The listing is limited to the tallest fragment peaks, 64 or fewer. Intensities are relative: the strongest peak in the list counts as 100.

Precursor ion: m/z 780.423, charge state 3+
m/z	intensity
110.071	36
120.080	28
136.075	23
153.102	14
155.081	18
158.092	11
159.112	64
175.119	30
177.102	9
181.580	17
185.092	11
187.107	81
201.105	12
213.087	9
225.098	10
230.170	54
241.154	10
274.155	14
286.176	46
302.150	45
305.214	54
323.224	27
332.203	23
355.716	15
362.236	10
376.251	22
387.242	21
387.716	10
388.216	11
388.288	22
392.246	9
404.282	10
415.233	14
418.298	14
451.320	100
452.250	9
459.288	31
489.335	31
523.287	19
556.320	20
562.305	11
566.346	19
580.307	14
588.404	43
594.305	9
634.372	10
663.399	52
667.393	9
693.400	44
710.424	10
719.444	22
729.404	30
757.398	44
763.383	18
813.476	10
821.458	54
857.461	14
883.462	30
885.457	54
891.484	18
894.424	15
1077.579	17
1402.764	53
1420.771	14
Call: SVVLMSHLGRPDGVPMPDK[+304.2071]
How sure: 80%
Runners-up: something unlisted 20%
Neutral mass: 2338.247 Da
Matched peaks: 451.320 y1, 187.107 b2, 159.112 a2, 305.214 whole tag, 663.399 y3, 286.176 b3, 110.071 Imm-H, 332.203 y3^2, 566.346 y2, 891.484 y5

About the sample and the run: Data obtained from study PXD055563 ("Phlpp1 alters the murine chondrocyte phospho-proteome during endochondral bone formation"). Organism(s): Mus musculus. Recorded for this sample: material: chondrocytes; extract: total protein (unenriched); fraction: 04. Proteins were digested with trypsin. Instrument = Orbitrap Fusion Lumos.